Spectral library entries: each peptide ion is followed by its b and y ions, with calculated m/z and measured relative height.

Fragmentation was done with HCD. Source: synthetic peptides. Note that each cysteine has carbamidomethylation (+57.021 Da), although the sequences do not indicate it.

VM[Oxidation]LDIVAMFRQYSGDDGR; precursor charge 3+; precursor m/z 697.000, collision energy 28
175.119 : 62 <y1>
232.140 : 153 <y2>
247.111 : 279 <b2>
347.167 : 86 <y3>
360.195 : 48 <b3>
475.222 : 46 <b4>
600.773 : 31 <y10^2+>
666.294 : 83 <y11^2+>
701.812 : 232 <y12^2+>
751.346 : 275 <y13^2+>
807.888 : 254 <y14^2+>
865.402 : 408 <y15^2+>
921.944 : 1000 <y16^2+>
995.461 : 68 <y17^2+>

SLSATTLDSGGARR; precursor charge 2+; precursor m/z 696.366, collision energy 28
175.119 : 178 <y1>
201.123 : 103 <b2>
288.155 : 49 <b3>
359.193 : 64 <b4>
416.225 : 20 <y8^2+>
460.240 : 55 <b5>
516.300 : 18 <y5>
517.273 : 45 <y10^2+>
552.791 : 53 <y11^2+>
596.307 : 159 <y12^2+>
603.332 : 1000 <y6>
718.359 : 72 <y7>
789.399 : 260 <b8>
831.443 : 55 <y8>
932.491 : 50 <y9>
1033.538 : 52 <y10>
1191.608 : 35 <y12>
1217.612 : 93 <b13>

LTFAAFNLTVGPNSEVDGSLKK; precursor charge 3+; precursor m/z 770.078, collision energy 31
147.113 : 321 <y1>
215.139 : 591 <b2>
362.207 : 113 <b3>
433.245 : 100 <b4>
504.282 : 181 <b5>
532.345 : 269 <y5>
587.309 : 261 <y11^2+>
615.820 : 443 <y12^2+>
665.354 : 170 <y13^2+>
715.878 : 258 <y14^2+>
772.420 : 255 <y15^2+>
829.441 : 241 <y16^2+>
902.976 : 223 <y17^2+>
938.494 : 315 <y18^2+>
962.515 : 223 <y9>
974.013 : 259 <y19^2+>
1047.547 : 386 <y20^2+>
1173.611 : 294 <y11>
1230.632 : 1000 <y12>
1329.701 : 330 <y13>
1430.749 : 225 <y14>
1543.833 : 127 <y15>

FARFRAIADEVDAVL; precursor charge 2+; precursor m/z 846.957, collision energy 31
132.102 : 8 <y1>
219.113 : 8 <b2>
231.170 : 19 <y2>
375.214 : 24 <b3>
431.756 : 6 <b7^2+>
467.275 : 19 <b8^2+>
524.788 : 525 <b9^2+>
589.309 : 110 <b10^2+>
638.844 : 38 <b11^2+>
645.345 : 5 <y6>
678.383 : 15 <b5>
696.357 : 1000 <b12^2+>
731.875 : 241 <b13^2+>
737.904 : 5 <y13^2+>
773.423 : 7 <y14^2+>
781.410 : 195 <b14^2+>
1048.569 : 24 <b9>
1318.700 : 10 <y12>